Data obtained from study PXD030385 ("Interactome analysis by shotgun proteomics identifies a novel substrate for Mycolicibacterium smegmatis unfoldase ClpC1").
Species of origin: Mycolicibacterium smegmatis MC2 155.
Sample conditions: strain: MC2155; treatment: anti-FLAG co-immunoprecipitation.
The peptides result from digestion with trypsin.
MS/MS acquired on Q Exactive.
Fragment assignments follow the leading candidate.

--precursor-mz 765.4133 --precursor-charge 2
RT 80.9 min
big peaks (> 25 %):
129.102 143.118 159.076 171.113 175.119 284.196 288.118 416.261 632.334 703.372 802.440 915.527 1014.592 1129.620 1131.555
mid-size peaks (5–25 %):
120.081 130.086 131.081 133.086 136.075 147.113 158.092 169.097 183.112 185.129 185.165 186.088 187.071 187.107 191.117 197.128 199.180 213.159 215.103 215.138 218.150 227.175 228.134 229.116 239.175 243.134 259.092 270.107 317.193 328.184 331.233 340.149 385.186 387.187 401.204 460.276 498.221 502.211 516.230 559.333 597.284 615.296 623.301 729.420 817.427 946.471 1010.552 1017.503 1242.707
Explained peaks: [(175.12, "y1"), (317.19, "y3"), (416.26, "y4"), (632.33, "y6"), (703.37, "y7"), (802.44, "y8"), (915.53, "y9"), (1014.59, "y10"), (1129.62, "y11"), (1242.71, "y12"), (159.08, "b2"), (288.12, "b3"), (401.20, "b4"), (516.23, "b5"), (615.30, "b6"), (158.09, "y1-NH3"), (270.11, "b3-H2O"), (498.22, "b5-H2O"), (597.28, "b6-H2O"), (131.08, "a2"), (143.12, "internal-VA-CO"), (171.11, "internal-VA"), (185.17, "internal-VL-CO"), (187.07, "internal-GE"), (187.11, "internal-DV-CO"), (213.16, "internal-VL"), (215.10, "internal-DV"), (215.14, "internal-EI-CO"), (229.12, "internal-ID"), (243.13, "internal-EI"), (284.20, "internal-LVA"), (328.18, "internal-IDV"), (387.19, "internal-VATD")]
Rank 1: TGEIDVLVATDVAAR
Assignment confidence: 0.99
Alternatives: none
PTMs: none; Chemical formula: C65H112N18O24; Precursor error: +1.5 ppm; Observed mass: 1528.812 Da